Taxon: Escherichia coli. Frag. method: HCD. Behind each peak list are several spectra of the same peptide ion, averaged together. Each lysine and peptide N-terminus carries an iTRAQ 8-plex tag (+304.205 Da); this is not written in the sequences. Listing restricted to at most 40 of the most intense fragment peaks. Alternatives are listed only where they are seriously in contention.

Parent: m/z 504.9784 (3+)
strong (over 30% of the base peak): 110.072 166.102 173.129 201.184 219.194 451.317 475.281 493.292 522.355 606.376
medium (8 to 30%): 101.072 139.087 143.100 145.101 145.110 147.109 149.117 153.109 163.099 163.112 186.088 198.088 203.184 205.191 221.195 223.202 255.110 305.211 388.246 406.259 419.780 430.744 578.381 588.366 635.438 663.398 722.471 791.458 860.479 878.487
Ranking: {"TSLGQSIAK": "99%"}
Modified residues: only the fixed ones
Elemental formula: C52[13C]14H117N17[15N]2O20
Matched intensity: 50%
Taxon: Escherichia coli
Peak assignments: 101.072 immonium Q, 186.088 int GQ, 305.211 whole tag, 406.259 b1+, 451.317 y1+, 475.281 b2-H2O+, 493.292 b2+, 522.355 y2+, 578.381 a3+, 588.366 b3-H2O+, 606.376 b3+, 635.438 y3+, 663.398 b4+, 722.471 y4+, 791.458 b5+, 860.479 b6-H2O+, 878.487 b6+